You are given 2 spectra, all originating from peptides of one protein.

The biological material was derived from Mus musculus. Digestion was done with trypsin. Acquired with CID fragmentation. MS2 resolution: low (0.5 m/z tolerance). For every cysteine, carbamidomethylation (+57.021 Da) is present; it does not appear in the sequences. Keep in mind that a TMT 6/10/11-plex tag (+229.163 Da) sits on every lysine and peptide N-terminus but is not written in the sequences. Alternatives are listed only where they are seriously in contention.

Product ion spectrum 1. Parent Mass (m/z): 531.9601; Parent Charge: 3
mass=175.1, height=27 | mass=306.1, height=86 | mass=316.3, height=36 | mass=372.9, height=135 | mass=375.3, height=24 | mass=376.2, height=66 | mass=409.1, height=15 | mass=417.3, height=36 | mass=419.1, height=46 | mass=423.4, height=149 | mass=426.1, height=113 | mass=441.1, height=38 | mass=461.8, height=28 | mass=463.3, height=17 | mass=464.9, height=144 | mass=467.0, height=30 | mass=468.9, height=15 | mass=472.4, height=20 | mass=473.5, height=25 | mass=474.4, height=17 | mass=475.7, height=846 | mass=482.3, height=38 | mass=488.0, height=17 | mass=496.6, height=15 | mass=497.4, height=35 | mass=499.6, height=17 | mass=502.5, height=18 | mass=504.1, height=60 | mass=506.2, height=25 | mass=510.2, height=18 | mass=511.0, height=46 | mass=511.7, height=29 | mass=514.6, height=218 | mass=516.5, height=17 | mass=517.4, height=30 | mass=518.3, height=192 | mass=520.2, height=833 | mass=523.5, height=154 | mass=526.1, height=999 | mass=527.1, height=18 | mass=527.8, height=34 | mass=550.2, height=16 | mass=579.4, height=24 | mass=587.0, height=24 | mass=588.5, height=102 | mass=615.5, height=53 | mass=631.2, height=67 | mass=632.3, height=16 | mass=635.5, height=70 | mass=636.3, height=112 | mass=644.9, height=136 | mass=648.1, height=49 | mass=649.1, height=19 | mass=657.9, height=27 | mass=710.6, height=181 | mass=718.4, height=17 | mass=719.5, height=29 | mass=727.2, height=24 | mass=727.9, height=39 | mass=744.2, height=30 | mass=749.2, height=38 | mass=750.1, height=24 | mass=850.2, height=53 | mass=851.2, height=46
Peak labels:
- 175.1: y1 +R
- 306.1: y2 +M
- 419.1: y3 +L
- 520.2: y4 +T
- 648.1: y5 +Q
- 749.2: y6 +T
- 426.1: y7²⁺ +T
- 482.3: y8²⁺ +L
- 744.2: b5
- 372.9: b5²⁺
- 423.4: b6²⁺ +T
- 588.5: b9²⁺ +TQT
- 644.9: b10²⁺ +L
- 710.6: b11²⁺ +M
- 464.9: b7-H2O²⁺
- 504.1: a3
- 636.3: b10-H2O²⁺ or b10-NH3²⁺
- 526.1: p-H2O³⁺
- 649.1: y5 13C
- 750.1: y6 13C
ID: AACVLTTQTLMR, almost certain, 99%

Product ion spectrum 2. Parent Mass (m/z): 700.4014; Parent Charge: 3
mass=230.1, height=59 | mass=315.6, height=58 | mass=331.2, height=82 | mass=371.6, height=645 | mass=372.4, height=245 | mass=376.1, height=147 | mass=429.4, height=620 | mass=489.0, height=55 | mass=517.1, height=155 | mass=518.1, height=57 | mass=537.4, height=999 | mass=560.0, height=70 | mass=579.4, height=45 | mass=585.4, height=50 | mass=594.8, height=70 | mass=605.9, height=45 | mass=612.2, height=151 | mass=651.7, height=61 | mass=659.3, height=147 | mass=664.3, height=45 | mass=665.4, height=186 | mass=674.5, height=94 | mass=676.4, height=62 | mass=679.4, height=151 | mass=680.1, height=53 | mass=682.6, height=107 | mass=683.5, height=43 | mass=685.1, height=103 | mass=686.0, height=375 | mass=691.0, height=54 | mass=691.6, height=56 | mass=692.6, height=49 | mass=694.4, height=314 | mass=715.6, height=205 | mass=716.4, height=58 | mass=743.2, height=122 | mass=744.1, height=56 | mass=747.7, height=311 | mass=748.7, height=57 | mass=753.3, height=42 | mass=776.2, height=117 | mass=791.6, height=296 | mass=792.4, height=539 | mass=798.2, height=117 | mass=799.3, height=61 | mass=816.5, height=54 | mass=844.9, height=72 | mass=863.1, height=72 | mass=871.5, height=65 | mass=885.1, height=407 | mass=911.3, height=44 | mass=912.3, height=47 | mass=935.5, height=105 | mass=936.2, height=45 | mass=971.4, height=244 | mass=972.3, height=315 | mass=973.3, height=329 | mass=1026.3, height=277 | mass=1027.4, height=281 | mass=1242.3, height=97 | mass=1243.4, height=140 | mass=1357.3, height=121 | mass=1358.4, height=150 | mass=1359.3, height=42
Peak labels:
- 376.1: y1 +K
- 371.6: y4²⁺ +LPR
- 429.4: y5²⁺ +D
- 972.3: y6 +D
- 537.4: y7²⁺ +T
- 594.8: y8²⁺ +D
- 743.2: y11²⁺ +AII
- 792.4: y12²⁺ +P
- 885.1: y13²⁺ +W
- 331.2: b1 +T
- 517.1: b2 +W
- 685.1: b4 +PA
- 798.2: b5 +I
- 911.3: b6 +I
- 1026.3: b7 +D
- 1242.3: b9 +TD
- 1357.3: b10 +D
- 679.4: b10²⁺
- 612.2: y3-NH3
- 489.0: a2
- 694.4: p-H2O³⁺
- 518.1: b2 13C
- 799.3: b5 13C
ID: TWPAIIDTDDLPRK, almost certain, 99%

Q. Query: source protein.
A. Disco-interacting protein 2 homolog B (Dip2b, Q3UH60).